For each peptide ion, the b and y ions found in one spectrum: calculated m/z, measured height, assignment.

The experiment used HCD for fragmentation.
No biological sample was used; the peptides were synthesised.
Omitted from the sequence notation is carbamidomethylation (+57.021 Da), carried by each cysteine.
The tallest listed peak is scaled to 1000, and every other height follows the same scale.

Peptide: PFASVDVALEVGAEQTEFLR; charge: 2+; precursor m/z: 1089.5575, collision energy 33
[175.119, 190] <y1>,[245.128, 490] <b2>,[288.203, 60] <y2>,[316.166, 650] <b3>,[403.198, 380] <b4>,
[435.271, 150] <y3>,[502.266, 120] <b5>,[564.314, 40] <y4>,[617.293, 650] <b6>,[665.362, 40] <y5>,
[716.361, 130] <b7>,[787.398, 180] <b8>,[793.420, 170] <y6>,[900.483, 70] <b9>,[922.463, 190] <y7>,
[993.500, 210] <y8>,[1029.525, 70] <b10>,[1050.521, 1000] <y9>,[1128.594, 40] <b11>,[1149.590, 610] <y10>,
[1278.632, 680] <y11>,[1391.717, 580] <y12>,[1462.754, 760] <y13>,[1561.822, 210] <y14>,[1676.849, 240] <y15>,
[1775.917, 70] <y16>

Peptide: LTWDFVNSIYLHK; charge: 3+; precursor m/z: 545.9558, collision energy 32
[147.113, 150] <y1>,[215.139, 550] <b2>,[280.663, 30] <y4(2+)>,[284.172, 550] <y2>,[337.205, 20] <y5(2+)>,
[380.721, 50] <y6(2+)>,[397.256, 270] <y3>,[437.743, 80] <y7(2+)>,[487.277, 70] <y8(2+)>,[516.245, 90] <b4>,
[560.319, 770] <y4>,[560.811, 180] <y9(2+)>,[618.325, 230] <y10(2+)>,[663.314, 90] <b5>,[673.403, 240] <y5>,
[711.364, 250] <y11(2+)>,[745.377, 40] <b12(2+)>,[760.435, 450] <y6>,[761.888, 110] <y12(2+)>,[762.382, 150] <b6>,
[874.478, 1000] <y7>,[963.457, 10] <b8>,[973.547, 420] <y8>,[1120.615, 330] <y9>,[1235.642, 360] <y10>

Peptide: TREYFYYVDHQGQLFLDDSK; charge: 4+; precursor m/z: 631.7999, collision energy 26
[147.113, 170] <y1>,[234.145, 220] <y2>,[349.172, 140] <y3>,[362.679, 50] <y6(2+)>,[430.701, 50] <b6(2+)>,
[464.199, 320] <y4>,[512.232, 50] <b7(2+)>,[550.262, 210] <b4>,[575.791, 40] <y10(2+)>,[577.283, 830] <y5>,
[644.320, 50] <y11(2+)>,[697.330, 680] <b5>,[701.833, 170] <y12(2+)>,[724.351, 750] <y6>,[751.368, 510] <y13(2+)>,
[780.349, 240] <b12(2+)>,[832.899, 570] <y14(2+)>,[837.435, 260] <y7>,[844.379, 1000] <b13(2+)>,[860.394, 460] <b6>,
[900.921, 730] <b14(2+)>,[914.431, 190] <y15(2+)>,[974.455, 90] <b15(2+)>,[1022.515, 40] <y9>,[1023.457, 170] <b7>

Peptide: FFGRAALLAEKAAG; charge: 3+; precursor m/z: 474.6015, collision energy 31
[147.076, 50] <y2>,[218.114, 60] <y3>,[273.648, 70] <y6(2+)>,[295.144, 60] <b2>,[325.674, 90] <b6(2+)>,
[346.208, 350] <y4>,[382.216, 190] <b7(2+)>,[474.277, 220] <b9(2+)>,[475.251, 390] <y5>,[508.267, 50] <b4>,
[546.288, 660] <y6>,[564.330, 330] <y12(2+)>,[637.864, 170] <y13(2+)>,[638.364, 130] <b12(2+)>,[650.341, 620] <b6>,
[659.372, 160] <y7>,[673.883, 70] <b13(2+)>,[763.425, 1000] <b7>,[876.509, 120] <b8>,[947.546, 50] <b9>

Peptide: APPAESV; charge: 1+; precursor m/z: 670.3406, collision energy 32
[118.086, 30] <y1>,[169.097, 540] <b2>,[205.118, 70] <y2>,[266.150, 170] <b3>,[334.161, 100] <y3>,
[337.187, 210] <b4>,[405.198, 40] <y4>,[466.230, 340] <b5>,[502.251, 1000] <y5>,[553.262, 80] <b6>,
[599.304, 380] <y6>